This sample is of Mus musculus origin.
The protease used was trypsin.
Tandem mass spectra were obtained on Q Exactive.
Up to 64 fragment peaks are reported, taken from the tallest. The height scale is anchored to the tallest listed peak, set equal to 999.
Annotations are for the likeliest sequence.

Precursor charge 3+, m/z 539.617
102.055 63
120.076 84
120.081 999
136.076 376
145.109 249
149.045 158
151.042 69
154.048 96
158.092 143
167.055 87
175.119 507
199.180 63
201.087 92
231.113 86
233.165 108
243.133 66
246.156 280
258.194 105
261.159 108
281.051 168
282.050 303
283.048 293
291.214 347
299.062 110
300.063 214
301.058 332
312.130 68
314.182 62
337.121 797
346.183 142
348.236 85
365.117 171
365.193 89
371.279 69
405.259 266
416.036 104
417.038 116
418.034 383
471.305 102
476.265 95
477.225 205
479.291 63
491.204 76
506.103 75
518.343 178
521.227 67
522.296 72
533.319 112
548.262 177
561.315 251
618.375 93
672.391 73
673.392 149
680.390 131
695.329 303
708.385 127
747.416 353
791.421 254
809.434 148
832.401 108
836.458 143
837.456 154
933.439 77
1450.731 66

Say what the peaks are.
120.08: imm(F), 136.08: imm(Y), 145.11: intact tag, 158.09: y1-NH3, 175.12: y1, 346.18: y3, 365.19: b2, 477.23: y4, 533.32: a4, 548.26: y5, 561.32: b4, 680.39: a5, 695.33: y6, 708.39: b5, 791.42: b6-H2O, 809.43: b6

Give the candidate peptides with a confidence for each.
[iTRAQ4plex]-YGPVFTIFAMGNR (99%)

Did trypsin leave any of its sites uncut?
None were missed.

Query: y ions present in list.
y1, y3, y4, y5 and y6.